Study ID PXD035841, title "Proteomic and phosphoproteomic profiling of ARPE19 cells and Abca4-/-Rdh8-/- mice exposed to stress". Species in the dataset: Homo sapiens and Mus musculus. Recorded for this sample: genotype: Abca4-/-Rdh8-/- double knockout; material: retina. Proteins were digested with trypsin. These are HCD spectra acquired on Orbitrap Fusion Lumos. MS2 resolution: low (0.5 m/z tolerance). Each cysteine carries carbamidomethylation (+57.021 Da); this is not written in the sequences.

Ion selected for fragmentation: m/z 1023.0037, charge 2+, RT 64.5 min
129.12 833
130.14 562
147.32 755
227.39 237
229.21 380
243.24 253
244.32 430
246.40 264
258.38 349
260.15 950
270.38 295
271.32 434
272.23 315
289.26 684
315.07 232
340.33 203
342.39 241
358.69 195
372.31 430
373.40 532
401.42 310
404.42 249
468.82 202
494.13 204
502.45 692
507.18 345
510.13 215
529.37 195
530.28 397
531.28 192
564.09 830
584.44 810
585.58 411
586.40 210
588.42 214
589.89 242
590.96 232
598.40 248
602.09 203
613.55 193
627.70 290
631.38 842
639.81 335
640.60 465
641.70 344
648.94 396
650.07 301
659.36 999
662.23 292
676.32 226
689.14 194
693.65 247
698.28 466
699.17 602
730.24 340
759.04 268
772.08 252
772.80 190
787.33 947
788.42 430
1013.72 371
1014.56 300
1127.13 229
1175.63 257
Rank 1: ERDEEQPELSTVEELIK at M+1
Assignment confidence: leaning
Other contenders: ERDEEQ(deam)PELSTVEELIK - doubtful
Either deamidation, or the instrument picked a heavier isotope.
Observed mass: 2043.993 Da (M+1 peak)
Peaks accounted for under the best match:
129.12	y1-H2O
147.32	y1
243.24	y2-NH3
258.38	a2
260.15	y2
373.40	y3
401.42	b3
502.45	y4
530.28	b4
564.09	b9 2+
613.55	y5-H2O
631.38	y5
659.36	b5
693.65	y12 2+
772.08	b13 2+
787.33	b6
788.42	b6 13C
1013.72	parent-H2O 2+